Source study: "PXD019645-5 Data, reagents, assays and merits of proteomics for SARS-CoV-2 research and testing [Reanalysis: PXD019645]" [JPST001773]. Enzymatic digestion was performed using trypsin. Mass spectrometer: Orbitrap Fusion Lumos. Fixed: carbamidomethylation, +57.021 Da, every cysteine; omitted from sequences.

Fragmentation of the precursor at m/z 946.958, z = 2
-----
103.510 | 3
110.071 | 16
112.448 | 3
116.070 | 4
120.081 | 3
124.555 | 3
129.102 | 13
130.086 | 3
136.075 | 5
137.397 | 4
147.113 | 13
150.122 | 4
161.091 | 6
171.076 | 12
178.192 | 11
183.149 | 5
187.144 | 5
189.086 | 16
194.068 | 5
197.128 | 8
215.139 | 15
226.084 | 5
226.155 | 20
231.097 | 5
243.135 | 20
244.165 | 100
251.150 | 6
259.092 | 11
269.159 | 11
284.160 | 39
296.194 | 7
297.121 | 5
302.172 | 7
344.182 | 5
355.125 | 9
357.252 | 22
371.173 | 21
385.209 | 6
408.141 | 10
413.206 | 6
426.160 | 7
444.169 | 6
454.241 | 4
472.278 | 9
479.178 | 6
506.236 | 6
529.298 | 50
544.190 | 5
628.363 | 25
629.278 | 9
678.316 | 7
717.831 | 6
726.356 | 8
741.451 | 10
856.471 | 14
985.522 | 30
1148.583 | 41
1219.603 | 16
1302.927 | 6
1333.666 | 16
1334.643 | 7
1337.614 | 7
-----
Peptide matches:
1) STLEENAYEDIVGDLPK, near certain, 99%
PTMs: none
Molecular formula: C82H129N19O32
Theoretical neutral mass: 1891.9051 Da
Backbone bonds with an ion: 14 of 16
Residues whose order the peaks leave open: S1-T2
Ion assignments: 129.102 is y1-H2O | 130.086 is y1-NH3 | 136.075 is immonium Y | 147.113 is y1 | 161.091 is a2 | 171.076 is b2-H2O | 187.144 is TL-CO internal | 189.086 is b2 | 197.128 is TL-H2O internal | 215.139 is TL internal | 226.155 is y2-H2O | 231.097 is EE-CO internal | 243.135 is LE internal | 244.165 is y2 | 259.092 is EE internal | 284.160 is b3-H2O | 302.172 is b3 | 344.182 is TLE internal | 357.252 is y3 | 385.209 is DIVG internal | 408.141 is YED internal | 413.206 is b4-H2O | 444.169 is EENA internal | 472.278 is y4 | 479.178 is AYED internal | 529.298 is y5 | 628.363 is y6 | 741.451 is y7 | 856.471 is y8 | 985.522 is y9 | 1148.583 is y10 | 1219.603 is y11 | 1333.666 is y12